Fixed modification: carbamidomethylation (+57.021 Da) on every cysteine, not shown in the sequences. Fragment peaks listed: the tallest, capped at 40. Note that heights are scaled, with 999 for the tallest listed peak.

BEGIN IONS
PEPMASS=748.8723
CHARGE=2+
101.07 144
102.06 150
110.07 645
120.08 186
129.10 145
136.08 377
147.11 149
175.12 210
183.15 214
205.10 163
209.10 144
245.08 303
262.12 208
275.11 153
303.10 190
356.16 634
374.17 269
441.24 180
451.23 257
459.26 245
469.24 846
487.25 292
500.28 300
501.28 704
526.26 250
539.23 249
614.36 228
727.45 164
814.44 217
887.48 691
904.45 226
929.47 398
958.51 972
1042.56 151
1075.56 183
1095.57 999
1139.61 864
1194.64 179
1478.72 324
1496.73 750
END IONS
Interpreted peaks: imm(E) (102.06); imm(H) (110.07); y1 (175.12); a2 (275.11); b2 (303.10); y5 (501.28); b4 (539.23); y6 (614.36); y7 (727.45); y8 (887.48); y9 (958.51); y10 (1095.57); y11 (1194.64); precursor (1496.73)
Top candidate: [Delta:H(2)C(2)]-EM[Oxidation]VHACLLPGATR
P(correct): 0.80
Precursor neutral mass: 1495.730 Da

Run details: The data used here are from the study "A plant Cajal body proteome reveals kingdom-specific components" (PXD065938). Source organism: Nicotiana benthamiana. Proteins were cut into peptides with trypsin. Multiply charged fragments may be listed at their singly charged m/z, since the data were charge-deconvoluted.